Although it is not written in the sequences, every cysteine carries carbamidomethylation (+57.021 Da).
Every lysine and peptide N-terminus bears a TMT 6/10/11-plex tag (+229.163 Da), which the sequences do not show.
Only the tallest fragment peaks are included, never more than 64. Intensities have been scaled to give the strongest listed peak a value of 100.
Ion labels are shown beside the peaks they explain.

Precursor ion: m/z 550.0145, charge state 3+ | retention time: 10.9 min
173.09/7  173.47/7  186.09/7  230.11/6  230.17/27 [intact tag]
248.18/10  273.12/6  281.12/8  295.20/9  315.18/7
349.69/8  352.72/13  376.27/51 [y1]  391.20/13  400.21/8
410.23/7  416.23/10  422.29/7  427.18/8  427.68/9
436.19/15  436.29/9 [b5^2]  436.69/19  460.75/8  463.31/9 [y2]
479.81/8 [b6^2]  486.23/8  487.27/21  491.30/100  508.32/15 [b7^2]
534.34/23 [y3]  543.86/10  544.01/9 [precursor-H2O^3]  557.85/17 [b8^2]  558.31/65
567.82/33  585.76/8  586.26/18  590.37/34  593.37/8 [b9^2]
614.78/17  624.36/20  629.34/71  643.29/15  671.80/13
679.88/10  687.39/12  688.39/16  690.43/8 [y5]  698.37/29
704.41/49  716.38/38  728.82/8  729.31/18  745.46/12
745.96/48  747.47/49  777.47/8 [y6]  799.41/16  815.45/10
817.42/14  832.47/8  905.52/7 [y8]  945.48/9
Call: KGVGASGVASK (fairly confident, 90%)
Modified residues: only the fixed ones | Molecular formula: C64[13C]12H133N16[15N]3O20 | Order not fixed by the main ion series: K1-V3, G4-A5
Apparently also in the isolation window: ADAAASTQNVDK (3+, m/z 550.30): b2 416.23, b3 487.27, y2 491.30, b4 558.31, y3 590.37, b5 629.34, y4 704.41, b6 716.38, b7 817.42, y5 832.47, b8 945.48

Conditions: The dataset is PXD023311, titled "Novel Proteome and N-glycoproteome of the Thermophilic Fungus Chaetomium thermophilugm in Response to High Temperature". Species of origin: Thermochaetoides thermophila. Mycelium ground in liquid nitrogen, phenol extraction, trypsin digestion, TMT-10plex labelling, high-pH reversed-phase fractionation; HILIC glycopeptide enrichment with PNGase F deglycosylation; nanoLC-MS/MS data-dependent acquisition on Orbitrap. Conditions of this sample: strain: CGMCC 3.17990; material: mycelium; medium: CCM medium; time: 3 days growth; temperature: 30, 50 and 55 °C mixed in one TMT set; fraction: 7. Enzymatic digestion was performed using trypsin. Note that the data were acquired on Q Exactive Plus with HCD fragmentation.